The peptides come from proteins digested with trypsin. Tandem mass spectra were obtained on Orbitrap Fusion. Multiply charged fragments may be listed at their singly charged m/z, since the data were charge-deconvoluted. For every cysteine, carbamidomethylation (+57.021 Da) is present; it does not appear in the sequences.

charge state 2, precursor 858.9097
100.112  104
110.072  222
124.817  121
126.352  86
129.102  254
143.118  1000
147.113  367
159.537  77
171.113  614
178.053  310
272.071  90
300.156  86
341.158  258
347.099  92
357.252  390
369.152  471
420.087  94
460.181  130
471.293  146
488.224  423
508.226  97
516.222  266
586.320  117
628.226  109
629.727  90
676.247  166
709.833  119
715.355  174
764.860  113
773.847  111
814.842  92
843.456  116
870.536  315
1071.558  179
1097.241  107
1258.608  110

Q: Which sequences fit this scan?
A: AVECGELDKEDNPLK [0.99]

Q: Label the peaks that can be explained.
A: 143.118 = a(2), 171.113 = b(2), 357.252 = y(3), 147.113 = y(1), 129.102 = y(1)-H2O, 1071.558 = y(9), 715.355 = y(6), 471.293 = y(4), 460.181 = b(4), 586.320 = y(5), 843.456 = y(7), 300.156 = b(3)

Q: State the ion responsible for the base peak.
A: That's a(2) at m/z 143.118, in other words the first 2 residues (AV), charge 1+, minus CO.